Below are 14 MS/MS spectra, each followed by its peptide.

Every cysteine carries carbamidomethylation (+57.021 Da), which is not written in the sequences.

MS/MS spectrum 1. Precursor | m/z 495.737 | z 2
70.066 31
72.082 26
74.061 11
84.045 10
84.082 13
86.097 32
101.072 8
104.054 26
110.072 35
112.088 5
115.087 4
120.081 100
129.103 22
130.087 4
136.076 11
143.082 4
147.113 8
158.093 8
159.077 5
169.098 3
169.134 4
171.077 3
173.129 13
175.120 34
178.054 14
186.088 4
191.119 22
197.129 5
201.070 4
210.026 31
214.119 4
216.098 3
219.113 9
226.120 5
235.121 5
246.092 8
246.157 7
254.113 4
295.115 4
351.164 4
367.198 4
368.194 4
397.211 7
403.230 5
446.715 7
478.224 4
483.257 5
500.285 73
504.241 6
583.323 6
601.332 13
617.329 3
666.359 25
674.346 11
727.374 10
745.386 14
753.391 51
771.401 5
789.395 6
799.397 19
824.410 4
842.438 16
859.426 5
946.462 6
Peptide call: MNAGLEEAR, probability 0.99
Modified residues: none
Source protein: Terpene synthase (cyc2, A0ABY3Z9B0)
Identified fragments:
175.120 → y(1) +R
246.157 → y(2) +A
504.241 → y(4) +EE
617.329 → y(5) +L
674.346 → y(6) +G
745.386 → y(7) +A
859.426 → y(8) +N
246.092 → b(2) +MN
158.093 → y(1)-NH3
727.374 → y(7)-H2O
84.045 → imm E-H2O
86.097 → imm L/I
104.054 → imm M
112.088 → imm R-NH3

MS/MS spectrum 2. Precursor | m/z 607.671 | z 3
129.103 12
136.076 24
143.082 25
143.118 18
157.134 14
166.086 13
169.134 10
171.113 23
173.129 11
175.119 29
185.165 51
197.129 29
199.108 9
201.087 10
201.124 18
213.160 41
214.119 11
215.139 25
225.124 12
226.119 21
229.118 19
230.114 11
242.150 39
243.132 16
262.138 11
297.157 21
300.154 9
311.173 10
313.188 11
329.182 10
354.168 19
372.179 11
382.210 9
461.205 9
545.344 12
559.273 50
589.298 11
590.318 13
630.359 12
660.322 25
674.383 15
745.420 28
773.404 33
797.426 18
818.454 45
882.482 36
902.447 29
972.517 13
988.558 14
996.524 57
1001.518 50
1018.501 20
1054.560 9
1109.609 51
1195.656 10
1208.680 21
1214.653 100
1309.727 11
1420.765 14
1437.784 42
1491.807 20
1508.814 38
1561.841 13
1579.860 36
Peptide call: AAVAAGATVLNHAEVTGLR, probability 0.99
Modified residues: none
Source protein: Aerobic glycerol-3-phosphate dehydrogenase (glpD2, A0ABY3ZA67)
Identified fragments:
175.119 → y(1) +R
545.344 → y(5)
674.383 → y(6) +E
745.420 → y(7) +A
882.482 → y(8) +H
996.524 → y(9) +N
1109.609 → y(10) +L
1208.680 → y(11) +V
1309.727 → y(12) +T
1437.784 → y(14) +GA
1508.814 → y(15) +A
1579.860 → y(16) +A
143.082 → b(2) +AA
242.150 → b(3) +V
313.188 → b(4) +A
329.182 → y(6)-NH3 2+
1420.765 → y(14)-NH3
1491.807 → y(15)-NH3
1561.841 → y(16)-H2O
230.114 → internal GAT
300.154 → internal AEV

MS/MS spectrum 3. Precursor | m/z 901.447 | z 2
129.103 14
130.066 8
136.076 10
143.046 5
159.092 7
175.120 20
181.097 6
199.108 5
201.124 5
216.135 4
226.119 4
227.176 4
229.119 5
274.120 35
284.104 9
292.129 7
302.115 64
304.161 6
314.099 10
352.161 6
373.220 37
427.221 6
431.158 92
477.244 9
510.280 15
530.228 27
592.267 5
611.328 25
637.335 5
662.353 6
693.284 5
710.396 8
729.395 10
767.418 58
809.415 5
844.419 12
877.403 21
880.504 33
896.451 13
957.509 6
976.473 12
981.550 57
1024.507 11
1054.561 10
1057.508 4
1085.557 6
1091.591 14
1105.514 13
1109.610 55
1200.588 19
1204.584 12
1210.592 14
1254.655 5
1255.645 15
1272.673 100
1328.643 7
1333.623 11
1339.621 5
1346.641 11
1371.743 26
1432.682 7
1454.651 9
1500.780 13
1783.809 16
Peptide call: DWEVYQTLGVTHPTR, probability 0.99
Modified residues: none
Source protein: Putative restriction endonuclease domain-containing protein (SRIMR7_14895, A0ABY3Z114)
Identified fragments:
175.120 → y(1) +R
373.220 → y(3) +PT
510.280 → y(4) +H
611.328 → y(5) +T
710.396 → y(6) +V
767.418 → y(7) +G
880.504 → y(8) +L
981.550 → y(9) +T
1109.610 → y(10) +Q
1272.673 → y(11) +Y
1371.743 → y(12) +V
1500.780 → y(13) +E
302.115 → b(2) +DW
431.158 → b(3) +E
530.228 → b(4) +V
693.284 → b(5) +Y
1091.591 → y(10)-H2O
1254.655 → y(11)-H2O
1255.645 → y(11)-NH3
284.104 → b(2)-H2O
274.120 → a(2)
181.097 → internal PT-H2O
199.108 → internal PT
201.124 → internal VT
229.119 → internal EV
292.129 → internal YQ
136.076 → imm Y
159.092 → imm W

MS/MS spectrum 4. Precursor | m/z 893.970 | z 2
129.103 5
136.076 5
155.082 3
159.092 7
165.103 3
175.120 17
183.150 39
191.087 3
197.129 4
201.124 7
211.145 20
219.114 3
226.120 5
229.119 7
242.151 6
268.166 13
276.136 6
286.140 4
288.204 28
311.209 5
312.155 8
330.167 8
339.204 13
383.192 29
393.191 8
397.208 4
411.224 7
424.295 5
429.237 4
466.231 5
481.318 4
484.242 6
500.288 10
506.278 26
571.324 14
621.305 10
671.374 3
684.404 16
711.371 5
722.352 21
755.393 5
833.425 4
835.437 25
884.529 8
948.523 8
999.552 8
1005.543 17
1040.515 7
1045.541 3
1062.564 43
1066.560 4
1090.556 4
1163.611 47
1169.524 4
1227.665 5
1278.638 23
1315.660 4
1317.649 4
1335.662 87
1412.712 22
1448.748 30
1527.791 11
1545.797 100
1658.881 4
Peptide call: AGLPLGDTGGLLTDLSMR, probability 0.99
Modified residues: none
Source protein: NADH peroxidase (npr1, A0ABY3YXL1)
Identified fragments:
175.120 → y(1) +R
393.191 → y(3) +SM
506.278 → y(4) +L
621.305 → y(5) +D
722.352 → y(6) +T
835.437 → y(7) +L
948.523 → y(8) +L
1005.543 → y(9) +G
1062.564 → y(10) +G
1163.611 → y(11) +T
1278.638 → y(12) +D
1335.662 → y(13) +G
1448.748 → y(14) +L
1545.797 → y(15) +P
1658.881 → y(16) +L
242.151 → b(3) +AGL
339.204 → b(4) +P
1045.541 → y(10)-NH3
1317.649 → y(13)-H2O
1527.791 → y(15)-H2O
311.209 → a(4)
183.150 → internal LP-CO
201.124 → internal LS
211.145 → internal LP
229.119 → internal DL
268.166 → internal GLP
286.140 → internal LGD
312.155 → internal LTD-H2O
330.167 → internal LTD
383.192 → internal PLGD
484.242 → internal PLGDT

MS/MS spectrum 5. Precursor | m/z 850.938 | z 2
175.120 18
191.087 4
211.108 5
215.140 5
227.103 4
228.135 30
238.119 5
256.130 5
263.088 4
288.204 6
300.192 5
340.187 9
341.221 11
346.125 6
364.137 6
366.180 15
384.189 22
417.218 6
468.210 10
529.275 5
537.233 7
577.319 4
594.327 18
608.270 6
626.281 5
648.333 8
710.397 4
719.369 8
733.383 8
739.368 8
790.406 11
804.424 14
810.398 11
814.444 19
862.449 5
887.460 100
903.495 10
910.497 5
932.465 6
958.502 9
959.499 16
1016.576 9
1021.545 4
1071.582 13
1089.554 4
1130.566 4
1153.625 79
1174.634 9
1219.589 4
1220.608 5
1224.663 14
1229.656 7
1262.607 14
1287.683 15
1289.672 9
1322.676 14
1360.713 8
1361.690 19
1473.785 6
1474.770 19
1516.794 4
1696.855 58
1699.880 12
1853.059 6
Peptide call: MMTLAPELPGGLESVR, probability 0.90
Modified residues: none
Source protein: N-acetylglucosamine-6-phosphate deacetylase (nagA, A0ABY3Z079)
Identified fragments:
175.120 → y(1) +R
814.444 → y(8)
1153.625 → y(11) +PEL
577.319 → y(11) 2+
1224.663 → y(12) +A
263.088 → b(2) +MM
364.137 → b(3) +T
910.497 → y(9)-NH3
346.125 → b(3)-H2O

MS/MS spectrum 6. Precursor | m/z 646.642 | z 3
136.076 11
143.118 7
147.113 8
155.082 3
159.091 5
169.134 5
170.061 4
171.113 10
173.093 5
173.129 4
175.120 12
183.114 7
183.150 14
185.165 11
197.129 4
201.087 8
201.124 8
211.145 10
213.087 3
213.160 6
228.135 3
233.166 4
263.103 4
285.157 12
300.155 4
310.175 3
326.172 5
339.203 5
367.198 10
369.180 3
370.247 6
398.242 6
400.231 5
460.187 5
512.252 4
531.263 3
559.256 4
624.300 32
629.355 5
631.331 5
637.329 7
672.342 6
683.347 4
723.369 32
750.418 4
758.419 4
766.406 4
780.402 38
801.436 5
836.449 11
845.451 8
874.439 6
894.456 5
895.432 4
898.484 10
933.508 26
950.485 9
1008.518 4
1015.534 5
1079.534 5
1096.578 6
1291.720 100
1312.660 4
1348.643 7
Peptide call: VAECVTEDTPLVGAEGYK, probability 0.99
Modified residues: only the fixed ones
Source protein: Glycerol-3-phosphate dehydrogenase (glpD1, A0ABY3Z5Z3)
Identified fragments:
147.113 → y(1) +K
310.175 → y(2) +Y
367.198 → y(3) +G
624.300 → y(6) +GAE
723.369 → y(7) +V
836.449 → y(8) +L
933.508 → y(9) +P
171.113 → b(2) +VA
300.155 → b(3) +E
460.187 → b(4) +C
559.256 → b(5) +V
143.118 → a(2)
531.263 → a(5)
228.135 → internal VGA
136.076 → imm Y

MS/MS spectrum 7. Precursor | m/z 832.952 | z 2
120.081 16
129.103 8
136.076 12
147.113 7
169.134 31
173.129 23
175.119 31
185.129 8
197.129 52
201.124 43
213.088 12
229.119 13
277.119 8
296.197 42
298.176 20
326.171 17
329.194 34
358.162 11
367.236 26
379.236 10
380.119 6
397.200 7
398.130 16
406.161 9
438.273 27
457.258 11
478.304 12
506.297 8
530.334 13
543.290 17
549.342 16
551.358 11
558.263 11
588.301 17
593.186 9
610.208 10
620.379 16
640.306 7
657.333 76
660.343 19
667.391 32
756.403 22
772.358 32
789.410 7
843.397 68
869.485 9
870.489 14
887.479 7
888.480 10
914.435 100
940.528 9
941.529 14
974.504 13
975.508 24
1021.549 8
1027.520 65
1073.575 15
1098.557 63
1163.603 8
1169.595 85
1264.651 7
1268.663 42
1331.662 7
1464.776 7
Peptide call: SLPVVAALAADNPAAER, probability 0.99
Modified residues: none
Source protein: (2E,6E)-farnesyl diphosphate synthase (SRIMR7_05800, A0ABY3YV57)
Identified fragments:
175.119 → y(1) +R
543.290 → y(5)
657.333 → y(6) +N
772.358 → y(7) +D
843.397 → y(8) +A
914.435 → y(9) +A
1027.520 → y(10) +L
1098.557 → y(11) +A
1169.595 → y(12) +A
1268.663 → y(13) +V
1464.776 → y(15) +PV
201.124 → b(2) +SL
298.176 → b(3) +P
640.306 → y(6)-NH3
379.236 → b(4)-H2O
478.304 → b(5)-H2O
549.342 → b(6)-H2O
620.379 → b(7)-H2O
173.129 → a(2)
169.134 → internal PV-CO
185.129 → internal AL
197.129 → internal PV
296.197 → internal PVV
367.236 → internal PVVA
438.273 → internal PVVAA
551.358 → internal PVVAAL

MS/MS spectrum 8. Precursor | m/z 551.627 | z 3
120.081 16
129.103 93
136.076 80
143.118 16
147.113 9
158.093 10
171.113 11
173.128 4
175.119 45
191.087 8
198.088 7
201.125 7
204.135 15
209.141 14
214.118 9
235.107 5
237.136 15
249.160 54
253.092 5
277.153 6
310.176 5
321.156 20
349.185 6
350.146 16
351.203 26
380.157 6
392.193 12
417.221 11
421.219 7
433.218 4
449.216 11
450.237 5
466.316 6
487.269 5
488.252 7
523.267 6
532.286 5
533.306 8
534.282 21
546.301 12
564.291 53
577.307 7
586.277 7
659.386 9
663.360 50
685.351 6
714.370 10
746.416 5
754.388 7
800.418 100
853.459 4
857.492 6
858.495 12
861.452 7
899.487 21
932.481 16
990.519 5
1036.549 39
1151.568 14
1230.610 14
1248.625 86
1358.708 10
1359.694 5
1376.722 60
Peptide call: YIKPDHVHVFANGR, probability 0.99
Modified residues: none
Source protein: ABC transporter domain-containing protein (SRIMR7_31535, A0ABY3Z8R0)
Identified fragments:
175.119 → y(1) +R
417.221 → y(4) +ANG
564.291 → y(5) +F
663.360 → y(6) +V
800.418 → y(7) +H
899.487 → y(8) +V
1036.549 → y(9) +H
1151.568 → y(10) +D
1248.625 → y(11) +P
1376.722 → y(12) +K
277.153 → b(2) +YI
754.388 → b(6)
853.459 → b(7) +V
990.519 → b(8) +H
158.093 → y(1)-NH3
1230.610 → y(11)-H2O
1358.708 → y(12)-H2O
1359.694 → y(12)-NH3
249.160 → a(2)
209.141 → internal HV-CO
237.136 → internal HV
253.092 → internal DH
350.146 → internal PDH
449.216 → internal PDHV
586.277 → internal PDHVH
120.081 → imm F
136.076 → imm Y

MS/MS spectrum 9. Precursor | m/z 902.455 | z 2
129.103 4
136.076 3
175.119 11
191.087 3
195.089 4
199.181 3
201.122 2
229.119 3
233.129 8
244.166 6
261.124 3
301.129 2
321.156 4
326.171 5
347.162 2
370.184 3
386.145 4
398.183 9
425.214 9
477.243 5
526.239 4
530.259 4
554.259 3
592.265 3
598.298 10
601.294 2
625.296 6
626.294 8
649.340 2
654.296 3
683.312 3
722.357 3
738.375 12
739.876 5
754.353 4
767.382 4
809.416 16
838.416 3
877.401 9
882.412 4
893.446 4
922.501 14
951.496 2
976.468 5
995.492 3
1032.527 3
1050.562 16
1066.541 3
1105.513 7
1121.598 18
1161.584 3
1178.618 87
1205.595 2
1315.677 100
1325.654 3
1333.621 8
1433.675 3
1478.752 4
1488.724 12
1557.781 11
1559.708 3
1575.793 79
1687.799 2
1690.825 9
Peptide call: LDPYHGAQLALAESYR, probability 0.99
Modified residues: none
Source protein: Phosphoribosylformylglycinamidine synthase subunit PurL (purL, A0ABY3Z3V4)
Identified fragments:
175.119 → y(1) +R
425.214 → y(3) +SY
554.259 → y(4) +E
625.296 → y(5) +A
738.375 → y(6) +L
809.416 → y(7) +A
922.501 → y(8) +L
1050.562 → y(9) +Q
1121.598 → y(10) +A
1178.618 → y(11) +G
1315.677 → y(12) +H
1478.752 → y(13) +Y
739.876 → y(13) 2+
1575.793 → y(14) +P
1690.825 → y(15) +D
229.119 → b(2) +LD
326.171 → b(3) +P
626.294 → b(5) +YH
683.312 → b(6) +G
754.353 → b(7) +A
882.412 → b(8) +Q
995.492 → b(9) +L
1066.541 → b(10) +A
321.156 → y(2)-NH3
649.340 → y(12)-H2O 2+
1557.781 → y(14)-H2O
201.122 → a(2)
598.298 → a(5)
893.446 → prec-H2O 2+
195.089 → internal HG
233.129 → internal PY-CO
261.124 → internal PY
301.129 → internal YH
398.183 → internal PYH
526.239 → internal PYHGA
654.296 → internal PYHGAQ
136.076 → imm Y

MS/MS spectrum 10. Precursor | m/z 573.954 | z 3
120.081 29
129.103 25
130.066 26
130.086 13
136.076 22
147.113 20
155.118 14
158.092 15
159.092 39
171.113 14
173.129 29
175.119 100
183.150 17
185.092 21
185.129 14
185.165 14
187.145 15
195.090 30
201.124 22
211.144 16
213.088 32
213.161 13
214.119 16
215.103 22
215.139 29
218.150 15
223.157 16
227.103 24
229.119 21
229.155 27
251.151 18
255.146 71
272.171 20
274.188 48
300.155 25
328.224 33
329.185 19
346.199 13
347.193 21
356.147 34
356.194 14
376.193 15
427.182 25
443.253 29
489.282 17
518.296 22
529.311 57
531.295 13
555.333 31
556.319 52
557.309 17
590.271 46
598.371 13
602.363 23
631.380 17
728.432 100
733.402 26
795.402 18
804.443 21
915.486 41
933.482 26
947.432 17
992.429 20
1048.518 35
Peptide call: HISHDWTDPLETLR, probability 0.90
Modified residues: none
Source protein: Chaperone protein HtpG (htpG, A0ABY3Z9B6)
Identified fragments:
175.119 → y(1) +R
518.296 → y(4) +ETL
631.380 → y(5) +L
728.432 → y(6) +P
251.151 → b(2) +HI
590.271 → b(5) +SHD
992.429 → b(8) +WTD
158.092 → y(1)-NH3
229.119 → b(4)-H2O 2+
223.157 → a(2)
159.092 → imm W

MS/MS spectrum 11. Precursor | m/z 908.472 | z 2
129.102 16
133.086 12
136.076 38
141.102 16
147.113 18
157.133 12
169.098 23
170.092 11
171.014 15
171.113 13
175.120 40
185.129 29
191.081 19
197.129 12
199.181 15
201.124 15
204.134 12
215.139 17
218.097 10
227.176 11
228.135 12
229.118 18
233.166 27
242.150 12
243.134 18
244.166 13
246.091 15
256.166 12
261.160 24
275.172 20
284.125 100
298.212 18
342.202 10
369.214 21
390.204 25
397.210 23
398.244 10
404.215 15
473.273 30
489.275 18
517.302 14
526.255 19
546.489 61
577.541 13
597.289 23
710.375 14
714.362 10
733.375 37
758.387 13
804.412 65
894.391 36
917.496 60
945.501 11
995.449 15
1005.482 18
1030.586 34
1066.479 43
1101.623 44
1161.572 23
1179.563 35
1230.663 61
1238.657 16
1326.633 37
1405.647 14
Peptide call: TSPADIEALLASEIEAGK via the M+1 peak, probability 0.90
Modified residues: none
Identified fragments:
147.113 → y(1) +K
204.134 → y(2) +G
275.172 → y(3) +A
404.215 → y(4) +E
517.302 → y(5) +I
733.375 → y(7) +SE
804.412 → y(8) +A
917.496 → y(9) +L
1030.586 → y(10) +L
1101.623 → y(11) +A
1230.663 → y(12) +E
129.102 → y(1)-H2O
284.125 → internal PAD
298.212 → internal ALL
397.210 → internal PADI
526.255 → internal PADIE
597.289 → internal PADIEA

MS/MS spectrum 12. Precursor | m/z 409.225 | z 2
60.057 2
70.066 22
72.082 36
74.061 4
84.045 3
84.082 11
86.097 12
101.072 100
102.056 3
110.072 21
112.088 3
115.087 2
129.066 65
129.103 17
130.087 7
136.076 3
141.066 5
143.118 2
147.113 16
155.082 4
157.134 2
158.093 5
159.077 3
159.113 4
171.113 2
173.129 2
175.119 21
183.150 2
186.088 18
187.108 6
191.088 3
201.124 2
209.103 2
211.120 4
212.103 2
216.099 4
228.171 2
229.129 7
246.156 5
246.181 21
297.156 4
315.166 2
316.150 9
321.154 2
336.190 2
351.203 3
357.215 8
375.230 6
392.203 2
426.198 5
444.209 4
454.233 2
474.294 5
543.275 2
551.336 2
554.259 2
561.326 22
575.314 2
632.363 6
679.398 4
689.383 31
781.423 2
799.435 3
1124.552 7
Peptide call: GAGASVEVK, probability 0.99
Modified residues: none
Source protein: Large ribosomal subunit protein bL12 (rplL, A0ABY3Z4W8)
Identified fragments:
147.113 → y(1) +K
246.181 → y(2) +V
474.294 → y(4) +VE
561.326 → y(5) +S
632.363 → y(6) +A
689.383 → y(7) +G
129.066 → b(2) +GA
186.088 → b(3) +G
129.103 → y(1)-H2O
130.087 → y(1)-NH3
228.171 → y(2)-H2O
357.215 → y(3)-H2O
336.190 → y(7)-H2O 2+
554.259 → b(7)-H2O
101.072 → a(2)
158.093 → a(3)
141.066 → internal AS-H2O
159.077 → internal AS
159.113 → internal SV-CO
187.108 → internal SV
216.099 → internal GAS
315.166 → internal GASV
316.150 → internal SVE
72.082 → imm V
84.045 → imm E-H2O
84.082 → imm K-NH3
102.056 → imm E

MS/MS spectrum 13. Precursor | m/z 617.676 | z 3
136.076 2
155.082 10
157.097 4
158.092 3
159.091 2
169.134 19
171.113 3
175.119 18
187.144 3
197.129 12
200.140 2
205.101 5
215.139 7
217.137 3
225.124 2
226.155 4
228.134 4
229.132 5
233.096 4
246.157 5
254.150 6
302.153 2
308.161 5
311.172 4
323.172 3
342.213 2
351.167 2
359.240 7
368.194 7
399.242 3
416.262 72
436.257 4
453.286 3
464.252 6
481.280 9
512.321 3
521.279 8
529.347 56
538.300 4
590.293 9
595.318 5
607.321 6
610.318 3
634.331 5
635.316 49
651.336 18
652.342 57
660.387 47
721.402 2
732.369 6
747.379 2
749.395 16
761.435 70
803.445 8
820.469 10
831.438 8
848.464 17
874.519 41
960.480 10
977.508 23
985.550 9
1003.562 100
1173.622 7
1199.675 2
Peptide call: GPVNLGNPVEITMLGLAR, probability 0.99
Modified residues: none
Source protein: dTDP-glucose 4,6-dehydratase (strE2, A0ABY3YWX4)
Identified fragments:
175.119 → y(1) +R
246.157 → y(2) +A
359.240 → y(3) +L
416.262 → y(4) +G
529.347 → y(5) +L
660.387 → y(6) +M
761.435 → y(7) +T
874.519 → y(8) +I
1003.562 → y(9) +E
1199.675 → y(11) +PV
155.082 → b(2) +GP
254.150 → b(3) +V
368.194 → b(4) +N
481.280 → b(5) +L
538.300 → b(6) +G
652.342 → b(7) +N
749.395 → b(8) +P
848.464 → b(9) +V
977.508 → b(10) +E
158.092 → y(1)-NH3
229.132 → y(2)-NH3
342.213 → y(3)-NH3
512.321 → y(5)-NH3
985.550 → y(9)-H2O
351.167 → b(4)-NH3
464.252 → b(5)-NH3
634.331 → b(7)-H2O
635.316 → b(7)-NH3
732.369 → b(8)-NH3
831.438 → b(9)-NH3
960.480 → b(10)-NH3
1173.622 → b(12)-H2O
226.155 → a(3)
453.286 → a(5)
721.402 → a(8)
820.469 → a(9)
169.134 → internal PV-CO
171.113 → internal LG
187.144 → internal IT-CO
197.129 → internal PV
200.140 → internal NL-CO
205.101 → internal TM-CO
215.139 → internal IT
228.134 → internal NL
233.096 → internal TM
302.153 → internal MLG
311.172 → internal PVN
595.318 → internal PVNLGN

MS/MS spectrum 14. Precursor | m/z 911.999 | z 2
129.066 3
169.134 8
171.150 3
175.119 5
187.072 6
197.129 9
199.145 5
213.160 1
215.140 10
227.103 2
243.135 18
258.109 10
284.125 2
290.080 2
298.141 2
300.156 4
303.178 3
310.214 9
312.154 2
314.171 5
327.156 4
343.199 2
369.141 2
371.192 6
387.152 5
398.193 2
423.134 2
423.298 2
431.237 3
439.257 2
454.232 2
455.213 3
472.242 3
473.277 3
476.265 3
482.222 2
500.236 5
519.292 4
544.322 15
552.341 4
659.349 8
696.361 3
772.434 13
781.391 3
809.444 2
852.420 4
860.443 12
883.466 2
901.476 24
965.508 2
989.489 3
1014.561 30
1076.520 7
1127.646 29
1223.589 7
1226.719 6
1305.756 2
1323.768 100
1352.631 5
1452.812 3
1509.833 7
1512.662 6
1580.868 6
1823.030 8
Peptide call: LEAGEPVLLEIDLQGAR, probability 0.99
Modified residues: none
Source protein: Guanylate kinase (gmk, A0ABY3ZAW0)
Identified fragments:
175.119 → y(1) +R
303.178 → y(3) +GA
431.237 → y(4) +Q
544.322 → y(5) +L
659.349 → y(6) +D
772.434 → y(7) +I
901.476 → y(8) +E
1014.561 → y(9) +L
1127.646 → y(10) +L
1226.719 → y(11) +V
1323.768 → y(12) +P
1452.812 → y(13) +E
1509.833 → y(14) +G
1580.868 → y(15) +A
243.135 → b(2) +LE
314.171 → b(3) +A
371.192 → b(4) +G
500.236 → b(5) +E
696.361 → b(7) +PV
809.444 → b(8) +L
883.466 → y(8)-H2O
1305.756 → y(12)-H2O
482.222 → b(5)-H2O
215.140 → a(2)
343.199 → a(4)
472.242 → a(5)
129.066 → internal AG
169.134 → internal PV-CO
187.072 → internal GE
197.129 → internal PV
213.160 → internal VL
227.103 → internal EP
258.109 → internal EAG
284.125 → internal GEP
310.214 → internal PVL
387.152 → internal EAGE
423.298 → internal PVLL
439.257 → internal EPVL
552.341 → internal PVLLE

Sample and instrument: Species sampled: Streptomyces rimosus subsp. rimosus. The peptides come from proteins digested with trypsin. Instrument used: Q Exactive HF. Processing: isotope clusters collapsed and converted to charge 1; other peaks left as measured.